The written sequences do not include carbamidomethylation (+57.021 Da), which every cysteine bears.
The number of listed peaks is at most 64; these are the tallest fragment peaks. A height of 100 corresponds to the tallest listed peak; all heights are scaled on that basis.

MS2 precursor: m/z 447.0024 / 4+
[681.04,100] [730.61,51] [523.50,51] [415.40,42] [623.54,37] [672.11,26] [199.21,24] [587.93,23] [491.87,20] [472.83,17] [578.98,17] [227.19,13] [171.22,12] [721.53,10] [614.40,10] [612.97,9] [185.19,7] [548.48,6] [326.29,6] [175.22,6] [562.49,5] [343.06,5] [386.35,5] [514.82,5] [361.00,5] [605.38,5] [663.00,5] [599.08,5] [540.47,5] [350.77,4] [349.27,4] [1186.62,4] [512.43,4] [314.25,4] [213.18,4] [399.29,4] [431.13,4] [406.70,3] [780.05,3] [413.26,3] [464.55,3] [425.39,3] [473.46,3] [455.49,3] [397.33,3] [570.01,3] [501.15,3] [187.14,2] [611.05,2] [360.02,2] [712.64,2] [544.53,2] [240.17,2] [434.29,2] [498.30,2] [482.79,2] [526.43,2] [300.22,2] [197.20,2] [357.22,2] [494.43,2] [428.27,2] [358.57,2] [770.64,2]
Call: LLVVDAETDERLQKR - 99%
Theoretical neutral mass: 1783.9792 Da
Explained intensity: 71%
Cleavages seen: 10 of 14
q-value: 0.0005
Order taken from the database: E10-R11, L12-K14
Annotation:
  175.22 y1
  199.21 a2
  227.19 b2
  326.29 b3
  415.40 y6 2+
  425.39 b4
  472.83 y7 2+
  523.50 y8 2+
  526.43 y4-H2O
  540.47 b5
  544.53 y4
  578.98 y9-H2O 2+
  587.93 y9 2+
  614.40 y10-H2O 2+
  623.54 y10 2+
  672.11 y11-H2O 2+
  681.04 y11 2+
  721.53 y12-H2O 2+
  730.61 y12 2+
  780.05 y13 2+

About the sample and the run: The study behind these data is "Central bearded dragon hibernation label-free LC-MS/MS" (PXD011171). In terms of species, the sample is from Pogona vitticeps. The protease here was trypsin. What were the spectra measured on? Orbitrap Fusion Lumos. Fragment tolerance: 0.5 m/z.